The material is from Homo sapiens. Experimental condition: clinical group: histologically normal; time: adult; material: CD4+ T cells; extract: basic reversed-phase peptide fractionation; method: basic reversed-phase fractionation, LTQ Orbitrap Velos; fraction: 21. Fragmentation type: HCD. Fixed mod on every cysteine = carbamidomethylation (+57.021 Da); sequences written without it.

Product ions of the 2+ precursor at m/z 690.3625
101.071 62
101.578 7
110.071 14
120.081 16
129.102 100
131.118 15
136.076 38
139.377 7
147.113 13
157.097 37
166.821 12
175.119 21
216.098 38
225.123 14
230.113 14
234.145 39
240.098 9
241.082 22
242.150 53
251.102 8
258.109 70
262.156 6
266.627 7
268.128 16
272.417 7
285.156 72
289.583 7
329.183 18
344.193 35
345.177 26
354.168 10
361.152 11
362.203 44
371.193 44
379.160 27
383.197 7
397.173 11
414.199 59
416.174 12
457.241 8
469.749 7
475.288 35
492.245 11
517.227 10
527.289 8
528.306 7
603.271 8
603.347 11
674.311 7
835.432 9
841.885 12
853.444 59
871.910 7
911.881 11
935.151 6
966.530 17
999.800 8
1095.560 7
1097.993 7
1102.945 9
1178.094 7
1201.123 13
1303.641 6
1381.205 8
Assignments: y1 +K = 147.113 | y2 +S = 234.145 | y3 +Q = 362.203 | y4 +I = 475.288 | y5 +Q = 603.347 | y7 +YS = 853.444 | y8 +I = 966.530 | y9 +E = 1095.560 | b1 +[Carbamyl]-I = 157.097 | b2 +Q = 285.156 | b3 +E = 414.199 | y3-H2O = 344.193 | y3-NH3 = 345.177 | y7-H2O = 835.432 | b2-NH3 = 268.128 | b3-NH3 = 397.173 | a1 = 129.102 | internal SQ = 216.098 | internal QE-CO = 230.113 | internal QE-H2O = 240.098 | internal QI = 242.150 | internal YS = 251.102 | internal QE = 258.109 | internal SQI = 329.183 | internal YSQ-H2O = 361.152 | internal QEI = 371.193 | internal YSQ = 379.160 | internal SQIQ = 457.241 | internal IYSQ = 492.245 | Imm-Q = 101.071 | Imm-Y = 136.076
Suggested sequence: [Carbamyl]-IQEIYSQIQSK (99%)
PTMs: carbamylation on the N-terminus | Formula: C60H98N16O21 | Precursor error: +0.9 ppm | Explained intensity: 76% | Bonds covered: 9 of 10 | Protein: Transketolase (TKT, P29401) | Organism: Homo sapiens | Precursor neutral mass: 1378.710 Da